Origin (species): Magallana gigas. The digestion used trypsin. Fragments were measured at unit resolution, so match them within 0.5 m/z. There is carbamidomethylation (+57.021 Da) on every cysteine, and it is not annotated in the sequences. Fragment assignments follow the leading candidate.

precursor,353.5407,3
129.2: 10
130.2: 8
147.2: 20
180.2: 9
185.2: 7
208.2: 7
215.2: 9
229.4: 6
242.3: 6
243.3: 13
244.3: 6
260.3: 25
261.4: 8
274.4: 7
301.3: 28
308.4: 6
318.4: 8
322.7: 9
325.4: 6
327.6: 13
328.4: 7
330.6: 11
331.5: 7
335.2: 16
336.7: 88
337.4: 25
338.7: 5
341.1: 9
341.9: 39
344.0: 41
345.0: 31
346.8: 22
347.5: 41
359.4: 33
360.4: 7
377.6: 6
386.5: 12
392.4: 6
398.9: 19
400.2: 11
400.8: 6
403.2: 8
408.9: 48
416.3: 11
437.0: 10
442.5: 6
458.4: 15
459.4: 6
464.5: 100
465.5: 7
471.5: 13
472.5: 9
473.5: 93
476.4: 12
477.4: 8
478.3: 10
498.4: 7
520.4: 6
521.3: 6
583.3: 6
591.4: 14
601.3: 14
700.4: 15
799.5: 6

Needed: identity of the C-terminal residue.
Residue: lysine (K).

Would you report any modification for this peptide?
Nope.

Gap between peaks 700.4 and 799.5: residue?
A difference of 99.1 is observed; it matches valine (V), residue mass 99.1.

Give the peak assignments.
147.2 → y1
260.3 → y2
359.4 → y3
180.2 → y3²⁺
458.4 → y4
408.9 → y7²⁺
473.5 → y8²⁺
601.3 → b5
301.3 → b5²⁺
700.4 → b6
799.5 → b7
129.2 → y1-H2O
242.3 → y2-H2O
464.5 → y8-H2O²⁺
341.9 → b6-H2O²⁺
215.2 → a2
243.3 → b2 or y2-NH3
347.5 → prec-H2O³⁺
360.4 → y3 isotope
459.4 → y4 isotope

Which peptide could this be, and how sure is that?
- LEKDDVVIK | confident, 99%

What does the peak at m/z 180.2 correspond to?
m/z 180.2 is assigned as y3²⁺, that is, the last 3 residues (VIK), charge 2+.

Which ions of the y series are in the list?
y1, y2, y3, y4, y7 and y8.

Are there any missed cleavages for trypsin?
Missed sites: 1, after K3.

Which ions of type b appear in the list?
b5, b6 and b7.